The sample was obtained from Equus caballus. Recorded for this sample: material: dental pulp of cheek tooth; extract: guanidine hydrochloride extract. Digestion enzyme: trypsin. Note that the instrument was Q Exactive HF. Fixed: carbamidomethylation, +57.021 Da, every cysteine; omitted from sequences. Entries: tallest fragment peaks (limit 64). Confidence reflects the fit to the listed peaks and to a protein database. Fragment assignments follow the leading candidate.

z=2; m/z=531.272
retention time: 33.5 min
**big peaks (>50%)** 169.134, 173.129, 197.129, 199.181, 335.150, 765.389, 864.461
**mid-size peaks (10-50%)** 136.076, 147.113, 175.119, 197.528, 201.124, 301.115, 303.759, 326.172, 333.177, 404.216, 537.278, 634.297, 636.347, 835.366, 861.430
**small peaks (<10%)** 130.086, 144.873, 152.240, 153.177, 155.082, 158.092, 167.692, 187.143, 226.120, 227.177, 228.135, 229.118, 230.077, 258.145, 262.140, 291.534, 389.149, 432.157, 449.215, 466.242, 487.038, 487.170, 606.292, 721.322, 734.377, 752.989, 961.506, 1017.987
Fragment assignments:
130.086  y1-NH3
147.113  y1
199.181  a2
227.177  b2
262.140  y2
333.177  y3
404.216  y4
606.292  y6
721.322  y7
835.366  y8
Proposed peptide: LLNDAMAADK
Estimated confidence: 99%
Elemental formula: C44H76N12O16S | Calculated mass: 1060.5223 Da | Explained intensity: 16% | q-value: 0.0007 | Protein: Glyoxalase domain-containing protein 4 (GLOD4, K9KCF1) | Position in protein: 274-283 | Species: Equus caballus | Residues the ladder does not order: A5-M6
Another precursor seems to contribute: VPVEVAYQR (2+), giving y1 175.119, b2 197.129, y3 466.242, y4 537.278, y5 636.347, y6 765.389, y7 864.461